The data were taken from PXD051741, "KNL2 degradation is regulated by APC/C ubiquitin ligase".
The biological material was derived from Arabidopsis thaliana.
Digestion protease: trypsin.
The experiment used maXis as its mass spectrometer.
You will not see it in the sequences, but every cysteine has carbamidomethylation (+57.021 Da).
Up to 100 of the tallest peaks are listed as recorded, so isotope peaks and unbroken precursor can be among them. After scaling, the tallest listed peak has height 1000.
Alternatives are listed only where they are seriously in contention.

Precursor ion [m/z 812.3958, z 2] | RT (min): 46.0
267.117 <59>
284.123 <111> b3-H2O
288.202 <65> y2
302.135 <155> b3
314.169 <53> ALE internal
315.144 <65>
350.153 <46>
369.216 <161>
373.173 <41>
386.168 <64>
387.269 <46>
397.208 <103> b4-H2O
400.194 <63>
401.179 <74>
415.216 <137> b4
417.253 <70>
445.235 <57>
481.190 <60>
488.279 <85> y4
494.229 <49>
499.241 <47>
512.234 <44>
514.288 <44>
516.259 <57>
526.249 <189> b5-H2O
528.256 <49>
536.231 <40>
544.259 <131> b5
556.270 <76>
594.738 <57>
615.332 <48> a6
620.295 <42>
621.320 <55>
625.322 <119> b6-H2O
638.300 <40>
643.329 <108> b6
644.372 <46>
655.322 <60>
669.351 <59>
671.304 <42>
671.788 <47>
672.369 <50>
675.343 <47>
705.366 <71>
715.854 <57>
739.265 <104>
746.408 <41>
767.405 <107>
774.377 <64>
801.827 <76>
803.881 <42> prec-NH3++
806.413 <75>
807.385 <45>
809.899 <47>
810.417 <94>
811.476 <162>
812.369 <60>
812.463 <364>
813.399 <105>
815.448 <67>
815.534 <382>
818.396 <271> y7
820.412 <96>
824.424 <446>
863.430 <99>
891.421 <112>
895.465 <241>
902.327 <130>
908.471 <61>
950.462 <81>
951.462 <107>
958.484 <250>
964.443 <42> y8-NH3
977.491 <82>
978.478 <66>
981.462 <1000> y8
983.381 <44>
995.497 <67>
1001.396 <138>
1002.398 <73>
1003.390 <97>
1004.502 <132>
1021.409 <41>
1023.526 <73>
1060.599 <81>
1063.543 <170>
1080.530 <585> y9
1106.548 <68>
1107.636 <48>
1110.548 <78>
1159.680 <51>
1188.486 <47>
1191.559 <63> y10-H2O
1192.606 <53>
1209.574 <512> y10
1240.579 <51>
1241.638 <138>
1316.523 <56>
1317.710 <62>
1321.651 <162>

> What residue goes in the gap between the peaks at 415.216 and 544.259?
Observed 129.043, residue mass 129.043, matched to glutamate (E).

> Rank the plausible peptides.
ETALEVYNDTAEIR
Reliability: 0.99
Alternatives: none in contention